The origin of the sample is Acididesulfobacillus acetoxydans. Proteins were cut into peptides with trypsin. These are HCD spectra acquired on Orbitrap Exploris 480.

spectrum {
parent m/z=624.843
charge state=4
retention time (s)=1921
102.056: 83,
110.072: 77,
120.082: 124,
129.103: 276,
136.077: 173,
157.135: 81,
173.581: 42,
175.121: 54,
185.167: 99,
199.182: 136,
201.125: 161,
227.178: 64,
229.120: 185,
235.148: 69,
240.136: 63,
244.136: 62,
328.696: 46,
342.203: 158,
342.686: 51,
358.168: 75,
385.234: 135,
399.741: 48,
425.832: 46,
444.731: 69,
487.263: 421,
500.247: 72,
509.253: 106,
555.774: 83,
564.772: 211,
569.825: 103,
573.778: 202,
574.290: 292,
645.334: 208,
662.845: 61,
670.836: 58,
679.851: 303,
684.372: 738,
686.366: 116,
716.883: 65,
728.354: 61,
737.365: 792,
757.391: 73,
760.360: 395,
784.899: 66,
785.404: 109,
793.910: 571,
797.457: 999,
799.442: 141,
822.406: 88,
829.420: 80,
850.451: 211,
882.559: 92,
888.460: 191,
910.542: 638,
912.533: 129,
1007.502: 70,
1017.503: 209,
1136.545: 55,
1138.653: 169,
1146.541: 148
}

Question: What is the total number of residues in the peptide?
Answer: Length: 22 residues.

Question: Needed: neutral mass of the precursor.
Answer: Evaluating 4 × (m/z − 1.00728) gives 2495.343 Da.

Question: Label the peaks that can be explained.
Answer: [(175.121, "y1"), (487.263, "y4"), (244.136, "y4(2+)"), (574.290, "y5"), (645.334, "y6"), (760.360, "y7"), (888.460, "y8"), (444.731, "y8(2+)"), (1017.503, "y9"), (509.253, "y9(2+)"), (1146.541, "y10"), (573.778, "y10(2+)"), (679.851, "y12(2+)"), (737.365, "y13(2+)"), (793.910, "y14(2+)"), (850.451, "y15(2+)"), (757.391, "y20(3+)"), (227.178, "b2"), (684.372, "b6"), (342.686, "b6(2+)"), (797.457, "b7"), (910.542, "b8"), (1138.653, "b10"), (569.825, "b10(2+)"), (500.247, "y9-H2O(2+)"), (564.772, "y10-H2O(2+)"), (670.836, "y12-H2O(2+)"), (728.354, "y13-H2O(2+)"), (784.899, "y14-H2O(2+)"), (785.404, "y14-NH3(2+)"), (199.182, "a2"), (201.125, "internal-LD-CO"), (229.120, "internal-LD"), (342.203, "internal-LLD"), (102.056, "immonium E")]

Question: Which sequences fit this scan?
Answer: IIRDGEILLDIVEEKDASPSQR [secure, 99%]

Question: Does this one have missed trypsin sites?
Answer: 2, on the C-terminal side of R3 and K15.

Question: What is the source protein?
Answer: Bifunctional protein GlmU (glmU, A0A8S0WVV4), residues 141 to 162.

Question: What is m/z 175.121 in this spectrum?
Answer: That's y1 at m/z 175.121, in other words the last residue (R), charge 1+.